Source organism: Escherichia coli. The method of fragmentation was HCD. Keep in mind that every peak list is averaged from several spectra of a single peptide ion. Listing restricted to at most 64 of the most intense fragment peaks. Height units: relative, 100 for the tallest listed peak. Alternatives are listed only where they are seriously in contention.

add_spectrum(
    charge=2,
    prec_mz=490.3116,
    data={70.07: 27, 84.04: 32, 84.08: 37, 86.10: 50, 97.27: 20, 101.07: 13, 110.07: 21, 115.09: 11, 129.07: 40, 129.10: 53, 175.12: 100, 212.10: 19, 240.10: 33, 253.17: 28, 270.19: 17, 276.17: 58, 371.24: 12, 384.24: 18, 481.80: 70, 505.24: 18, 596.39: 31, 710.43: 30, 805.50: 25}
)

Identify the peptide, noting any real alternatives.
LRNPKPVR, probability 99%

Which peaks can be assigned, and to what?
70.07	immonium P
84.08	immonium K-NH3
86.10	immonium L/I
175.12	y1
212.10	internal-NP
253.17	b2-NH3
270.19	b2
371.24	y3
384.24	b3
481.80	p-NH3 2+
596.39	y5
710.43	y6
805.50	b7

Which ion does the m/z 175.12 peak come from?
At m/z 175.12: y1, corresponding to the last residue (R), charge 1+.

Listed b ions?
b2, b3 and b7.